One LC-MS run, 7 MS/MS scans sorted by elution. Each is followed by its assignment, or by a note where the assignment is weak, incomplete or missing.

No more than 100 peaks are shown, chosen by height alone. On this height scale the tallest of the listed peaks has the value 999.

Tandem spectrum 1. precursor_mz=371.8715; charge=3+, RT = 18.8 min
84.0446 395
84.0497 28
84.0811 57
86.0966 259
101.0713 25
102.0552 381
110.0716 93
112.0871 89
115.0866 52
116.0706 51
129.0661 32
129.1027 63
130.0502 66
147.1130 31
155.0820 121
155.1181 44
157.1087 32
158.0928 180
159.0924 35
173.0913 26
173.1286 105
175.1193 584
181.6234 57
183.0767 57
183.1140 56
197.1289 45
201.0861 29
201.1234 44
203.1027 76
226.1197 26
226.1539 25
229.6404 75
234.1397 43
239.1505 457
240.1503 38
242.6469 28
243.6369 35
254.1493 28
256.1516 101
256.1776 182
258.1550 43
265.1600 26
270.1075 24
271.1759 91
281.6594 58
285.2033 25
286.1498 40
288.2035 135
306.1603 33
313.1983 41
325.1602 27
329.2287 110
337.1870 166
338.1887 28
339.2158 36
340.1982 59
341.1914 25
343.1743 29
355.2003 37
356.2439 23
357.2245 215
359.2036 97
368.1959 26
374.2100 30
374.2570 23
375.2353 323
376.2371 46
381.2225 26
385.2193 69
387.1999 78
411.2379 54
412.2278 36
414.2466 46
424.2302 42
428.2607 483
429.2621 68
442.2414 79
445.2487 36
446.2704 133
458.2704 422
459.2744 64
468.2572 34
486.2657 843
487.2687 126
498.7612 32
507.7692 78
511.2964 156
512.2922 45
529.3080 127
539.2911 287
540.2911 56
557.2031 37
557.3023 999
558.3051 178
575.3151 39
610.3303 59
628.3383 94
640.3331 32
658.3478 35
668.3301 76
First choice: VRTEAE(-18.01)ASLR
How sure: 55%
Also possible: VRTEAEAS(-18.01)LR [25%]; none of these [20%]
Neutral mass: 1112.593 Da
Ion assignments for the leading candidate: 84.0446 = Imm-E-H2O | 86.0966 = Imm-L/I | 102.0552 = Imm-E | 112.0871 = Imm-R-NH3 | 155.0820 = internal AE(-18.01)-CO | 157.1087 = y1-H2O | 158.0928 = y1-NH3 | 173.0913 = internal EA-CO | 173.1286 = internal SL-CO | 175.1193 = y1 | 183.0767 = internal AE(-18.01) | 183.1140 = internal SL-H2O | 201.0861 = internal EA | 201.1234 = internal SL | 239.1505 = b2-NH3 | 243.6369 = b4++ | 256.1776 = b2 | 258.1550 = internal RT | 270.1075 = internal E(-18.01)AS | 271.1759 = y2-NH3 | 288.2035 = y2 | 306.1603 = y6-NH3++ | 329.2287 = a3 | 339.2158 = b3-H2O | 340.1982 = b3-NH3 | 357.2245 = b3 | 375.2353 = y3 | 376.2371 = y3 iso1 | 387.1999 = internal RTE | 428.2607 = y4-H2O | 429.2621 = y4-H2O iso1 | 446.2704 = y4 | 458.2704 = a4 | 459.2744 = a4 iso1 | 468.2572 = b4-H2O | 486.2657 = b4 | 487.2687 = b4 iso1 | 498.7612 = y9-H2O++ | 507.7692 = y9++ | 529.3080 = a5 | 539.2911 = b5-H2O | 540.2911 = b5-H2O iso1 | 557.3023 = b5 | 558.3051 = b5 iso1 | 610.3303 = y6-H2O | 628.3383 = y6 | 668.3301 = b6

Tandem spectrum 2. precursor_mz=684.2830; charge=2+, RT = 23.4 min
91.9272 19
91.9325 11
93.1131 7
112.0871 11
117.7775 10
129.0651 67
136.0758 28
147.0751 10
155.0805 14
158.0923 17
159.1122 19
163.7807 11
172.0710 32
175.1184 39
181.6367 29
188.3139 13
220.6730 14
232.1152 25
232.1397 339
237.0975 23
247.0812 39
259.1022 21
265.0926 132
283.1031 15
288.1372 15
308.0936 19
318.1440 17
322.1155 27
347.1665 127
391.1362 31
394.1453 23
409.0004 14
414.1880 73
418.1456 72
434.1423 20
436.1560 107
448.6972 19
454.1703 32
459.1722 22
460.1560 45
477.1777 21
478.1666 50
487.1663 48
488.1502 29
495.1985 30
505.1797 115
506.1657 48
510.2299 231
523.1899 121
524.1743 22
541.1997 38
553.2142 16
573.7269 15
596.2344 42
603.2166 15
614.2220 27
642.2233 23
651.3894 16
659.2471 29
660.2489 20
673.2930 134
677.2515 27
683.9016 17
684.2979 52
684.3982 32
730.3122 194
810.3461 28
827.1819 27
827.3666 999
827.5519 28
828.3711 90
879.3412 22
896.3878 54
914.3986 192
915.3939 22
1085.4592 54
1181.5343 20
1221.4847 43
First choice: EH(+15.99)GNSPGYYDGR
How sure: 75%
Also possible: none of these [25%]
Neutral mass: 1366.551 Da
Ion assignments: 112.0871 = Imm-R-NH3 | 136.0758 = Imm-Y | 155.0805 = internal PG | 158.0923 = y1-NH3 | 172.0710 = internal GN | 175.1184 = y1 | 232.1397 = y2 | 259.1022 = internal GNS | 265.0926 = b2-H2O | 283.1031 = b2 | 318.1440 = internal PGY | 322.1155 = b3-H2O | 347.1665 = y3 | 414.1880 = y7++ | 436.1560 = b4-H2O | 448.6972 = y8-H2O++ | 454.1703 = b4 | 510.2299 = y4 | 523.1899 = b5-H2O | 524.1743 = b5-NH3 | 541.1997 = b5 | 596.2344 = internal PGYYD | 673.2930 = y5 | 730.3122 = y6 | 810.3461 = y7-NH3 | 827.3666 = y7 | 828.3711 = y7 iso1 | 896.3878 = y8-H2O | 914.3986 = y8 | 915.3939 = y8 iso1 | 1085.4592 = y10 | 1221.4847 = y11-NH3

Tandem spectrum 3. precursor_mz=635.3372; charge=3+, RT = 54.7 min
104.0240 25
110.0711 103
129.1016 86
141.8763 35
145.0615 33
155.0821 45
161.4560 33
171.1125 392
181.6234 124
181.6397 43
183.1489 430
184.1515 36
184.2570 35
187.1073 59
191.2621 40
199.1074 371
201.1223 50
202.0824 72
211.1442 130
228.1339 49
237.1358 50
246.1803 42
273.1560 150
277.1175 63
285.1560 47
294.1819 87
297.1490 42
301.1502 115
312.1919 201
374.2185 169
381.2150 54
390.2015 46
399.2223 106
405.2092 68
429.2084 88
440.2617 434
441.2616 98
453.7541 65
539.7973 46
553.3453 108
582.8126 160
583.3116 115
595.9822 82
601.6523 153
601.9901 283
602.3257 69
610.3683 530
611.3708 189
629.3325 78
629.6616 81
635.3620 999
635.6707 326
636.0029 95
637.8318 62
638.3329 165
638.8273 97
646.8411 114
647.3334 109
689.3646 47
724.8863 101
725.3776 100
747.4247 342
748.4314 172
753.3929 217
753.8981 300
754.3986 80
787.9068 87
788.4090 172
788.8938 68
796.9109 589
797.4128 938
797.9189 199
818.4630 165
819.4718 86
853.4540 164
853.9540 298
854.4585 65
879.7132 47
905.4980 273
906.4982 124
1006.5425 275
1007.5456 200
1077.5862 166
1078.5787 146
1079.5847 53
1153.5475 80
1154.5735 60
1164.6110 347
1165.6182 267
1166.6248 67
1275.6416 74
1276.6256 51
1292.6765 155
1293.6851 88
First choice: TPISGGVQSATSAHGLPRPA
How sure: 99%
Modifications: none
Calculated mass: 1902.9912 Da
Neutral mass: 1902.990 Da
Order taken from the database: G6-V7, P17-R18, P19-A20
Ion assignments: 110.0711 = Imm-H | 145.0615 = internal SG | 171.1125 = a2 | 183.1489 = internal PI-CO | 184.1515 = internal PI-CO iso1 | 187.1073 = y2 | 199.1074 = b2 | 201.1223 = internal IS | 202.0824 = internal SGG | 211.1442 = internal PI | 228.1339 = internal VQ | 285.1560 = internal GVQ | 294.1819 = b3-H2O | 301.1502 = internal SGGV | 312.1919 = b3 | 374.2185 = y7++ | 381.2150 = b4-H2O | 399.2223 = b4 | 440.2617 = y4 | 441.2616 = y4 iso1 | 553.3453 = y5 | 582.8126 = y12++ | 583.3116 = y12++ iso1 | 601.6523 = y19+++ | 601.9901 = y19+++ iso1 | 602.3257 = y19+++ iso2 | 610.3683 = y6 | 611.3708 = y6 iso1 | 629.3325 = prec-H2O+++ | 629.6616 = prec-H2O+++ iso1 | 637.8318 = y13-H2O++ | 638.3329 = y13-NH3++ | 646.8411 = y13++ | 724.8863 = y15++ | 747.4247 = y7 | 748.4314 = y7 iso1 | 753.3929 = y16++ | 753.8981 = y16++ iso1 | 754.3986 = y16++ iso2 | 787.9068 = y17-H2O++ | 796.9109 = y17++ | 797.4128 = y17++ iso1 | 797.9189 = y17++ iso2 | 818.4630 = y8 | 819.4718 = y8 iso1 | 853.4540 = y18++ | 853.9540 = y18++ iso1 | 854.4585 = y18++ iso2 | 905.4980 = y9 | 906.4982 = y9 iso1 | 1006.5425 = y10 | 1007.5456 = y10 iso1 | 1077.5862 = y11 | 1164.6110 = y12 | 1165.6182 = y12 iso1 | 1166.6248 = y12 iso2 | 1275.6416 = y13-NH3 | 1276.6256 = b14-H2O | 1292.6765 = y13 | 1293.6851 = y13 iso1

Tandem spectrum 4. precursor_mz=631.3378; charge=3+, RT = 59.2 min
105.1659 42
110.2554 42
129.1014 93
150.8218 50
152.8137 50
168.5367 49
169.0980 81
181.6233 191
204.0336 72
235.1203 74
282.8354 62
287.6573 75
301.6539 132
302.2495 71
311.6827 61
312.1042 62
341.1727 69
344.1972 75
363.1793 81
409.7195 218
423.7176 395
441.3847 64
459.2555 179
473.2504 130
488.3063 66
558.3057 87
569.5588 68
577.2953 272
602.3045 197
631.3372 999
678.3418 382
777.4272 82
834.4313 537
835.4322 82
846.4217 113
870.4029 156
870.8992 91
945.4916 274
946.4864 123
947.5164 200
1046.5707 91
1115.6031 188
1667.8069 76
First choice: PAAPHQPFVIGVTGGTASGK
How sure: 90%
Modifications: none
Calculated mass: 1890.9952 Da
Protein's organism: Arabidopsis thaliana
Neutral mass: 1890.992 Da
Order taken from the database: P1-A2, A3-Q6, P7-F8, G14-K20
Ion assignments: 129.1014 = y1-H2O | 169.0980 = b2 | 235.1203 = internal PH | 301.6539 = b6++ | 341.1727 = b7-H2O++ | 344.1972 = y4-H2O | 363.1793 = internal PHQ | 423.7176 = b8++ | 473.2504 = b9++ | 558.3057 = b11++ | 577.2953 = y7 | 602.3045 = b6 | 631.3372 = prec+++ | 678.3418 = y8 | 834.4313 = y10 | 835.4322 = y10 iso1 | 846.4217 = b8 | 945.4916 = b9 | 946.4864 = b9 iso1 | 947.5164 = y11 | 1046.5707 = y12 | 1115.6031 = b11

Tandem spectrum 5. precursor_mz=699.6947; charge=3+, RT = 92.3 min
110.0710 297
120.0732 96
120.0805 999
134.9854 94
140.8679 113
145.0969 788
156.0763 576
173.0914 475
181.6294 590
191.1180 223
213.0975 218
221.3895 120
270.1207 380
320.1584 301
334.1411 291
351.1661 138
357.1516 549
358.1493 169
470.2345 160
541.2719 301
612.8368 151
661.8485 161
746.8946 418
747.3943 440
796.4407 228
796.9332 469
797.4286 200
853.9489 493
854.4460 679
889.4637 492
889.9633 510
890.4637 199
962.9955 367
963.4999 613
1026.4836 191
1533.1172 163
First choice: TAFADVGLNRPSDLVALSGGH
How sure: 99%
Modifications: none
Calculated mass: 2096.0651 Da
Neutral mass: 2096.062 Da
Order taken from the database: T1-A2, D5-V6, G7-L8, N9-V15
Ion assignments: 110.0710 = Imm-H | 120.0805 = Imm-F | 145.0969 = a2 | 156.0763 = y1 | 173.0914 = b2 | 213.0975 = y2 | 270.1207 = y3 | 320.1584 = b3 | 334.1411 = internal FAD | 357.1516 = y4 | 470.2345 = y5 | 541.2719 = y6 | 661.8485 = y13++ | 746.8946 = y15++ | 747.3943 = y15++ iso1 | 853.9489 = y17++ | 854.4460 = y17++ iso1 | 889.4637 = y18++ | 889.9633 = y18++ iso1 | 890.4637 = y18++ iso2 | 962.9955 = y19++ | 963.4999 = y19++ iso1

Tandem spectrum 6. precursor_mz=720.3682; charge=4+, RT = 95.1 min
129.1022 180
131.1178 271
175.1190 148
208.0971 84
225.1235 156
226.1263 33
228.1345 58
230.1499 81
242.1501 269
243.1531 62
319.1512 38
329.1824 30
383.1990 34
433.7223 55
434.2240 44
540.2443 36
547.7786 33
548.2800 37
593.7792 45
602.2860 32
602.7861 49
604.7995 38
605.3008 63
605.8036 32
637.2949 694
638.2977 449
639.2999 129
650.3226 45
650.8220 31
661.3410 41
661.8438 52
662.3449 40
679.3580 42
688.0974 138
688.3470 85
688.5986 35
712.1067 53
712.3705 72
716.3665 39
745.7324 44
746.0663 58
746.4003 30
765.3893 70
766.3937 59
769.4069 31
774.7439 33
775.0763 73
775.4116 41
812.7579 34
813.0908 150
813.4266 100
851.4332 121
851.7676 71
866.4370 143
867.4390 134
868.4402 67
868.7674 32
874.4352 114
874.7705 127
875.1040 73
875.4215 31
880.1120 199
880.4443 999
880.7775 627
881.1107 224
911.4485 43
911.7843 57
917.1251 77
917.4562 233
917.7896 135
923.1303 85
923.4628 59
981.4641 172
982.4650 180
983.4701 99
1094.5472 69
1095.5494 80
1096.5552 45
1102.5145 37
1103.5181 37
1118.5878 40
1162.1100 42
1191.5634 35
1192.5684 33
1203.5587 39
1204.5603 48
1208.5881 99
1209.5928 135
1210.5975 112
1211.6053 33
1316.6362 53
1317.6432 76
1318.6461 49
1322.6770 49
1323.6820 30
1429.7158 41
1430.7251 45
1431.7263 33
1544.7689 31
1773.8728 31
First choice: LQSDNSTVNRVETLLNLDTKPYSDR
How sure: 99%
Modifications: none
Calculated mass: 2877.4468 Da
Neutral mass: 2877.444 Da
Order taken from the database: L1-Q2, D4-L14, Y22-D24
Ion assignments: 175.1190 = y1 | 225.1235 = b2-NH3 | 226.1263 = b2-NH3 iso1 | 242.1501 = b2 | 243.1531 = b2 iso1 | 319.1512 = y5++ | 329.1824 = b3 | 383.1990 = y6++ | 433.7223 = y7++ | 434.2240 = y7++ iso1 | 540.2443 = y4 | 547.7786 = y9++ | 548.2800 = y9++ iso1 | 604.7995 = y10++ | 637.2949 = y5 | 638.2977 = y5 iso1 | 639.2999 = y5 iso2 | 661.3410 = y11++ | 661.8438 = y11++ iso1 | 662.3449 = y11++ iso2 | 765.3893 = y6 | 766.3937 = y6 iso1 | 866.4370 = y7 | 867.4390 = y7 iso1 | 868.4402 = y7 iso2 | 981.4641 = y8 | 982.4650 = y8 iso1 | 983.4701 = y8 iso2 | 1094.5472 = y9 | 1095.5494 = y9 iso1 | 1096.5552 = y9 iso2 | 1191.5634 = y10-NH3 | 1192.5684 = y10-NH3 iso1 | 1208.5881 = y10 | 1209.5928 = y10 iso1 | 1210.5975 = y10 iso2 | 1211.6053 = y10 iso3

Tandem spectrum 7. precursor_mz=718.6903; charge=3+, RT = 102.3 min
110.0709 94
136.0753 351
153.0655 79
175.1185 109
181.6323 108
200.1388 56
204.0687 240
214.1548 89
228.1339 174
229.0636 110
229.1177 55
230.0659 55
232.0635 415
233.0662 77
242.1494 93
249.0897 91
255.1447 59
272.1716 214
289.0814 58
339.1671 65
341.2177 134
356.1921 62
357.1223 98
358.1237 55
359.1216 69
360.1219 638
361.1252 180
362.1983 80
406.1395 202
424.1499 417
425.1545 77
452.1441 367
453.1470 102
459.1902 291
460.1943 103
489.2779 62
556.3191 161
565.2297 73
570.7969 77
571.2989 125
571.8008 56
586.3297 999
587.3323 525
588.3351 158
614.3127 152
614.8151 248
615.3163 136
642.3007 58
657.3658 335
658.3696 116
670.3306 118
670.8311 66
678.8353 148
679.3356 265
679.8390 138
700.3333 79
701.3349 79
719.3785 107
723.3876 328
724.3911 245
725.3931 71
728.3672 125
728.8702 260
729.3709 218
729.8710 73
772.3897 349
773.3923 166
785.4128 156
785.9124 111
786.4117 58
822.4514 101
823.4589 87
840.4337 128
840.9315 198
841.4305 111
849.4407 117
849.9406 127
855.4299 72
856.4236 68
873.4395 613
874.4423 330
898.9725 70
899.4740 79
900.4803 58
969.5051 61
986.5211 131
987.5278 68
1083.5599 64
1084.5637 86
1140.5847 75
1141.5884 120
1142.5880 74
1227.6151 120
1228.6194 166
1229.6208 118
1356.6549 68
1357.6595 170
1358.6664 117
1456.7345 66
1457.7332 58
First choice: unassigned
Neutral mass: 2153.049 Da

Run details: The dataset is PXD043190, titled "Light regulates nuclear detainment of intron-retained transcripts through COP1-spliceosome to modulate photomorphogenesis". The sample originates from Arabidopsis thaliana. Sample details: genotype: DCS3 overexpression (HA tag); treatment: immunoprecipitation bait DCS3 (HA tag). Cleaved with trypsin. MS/MS on Orbitrap Fusion, fragmentation by HCD.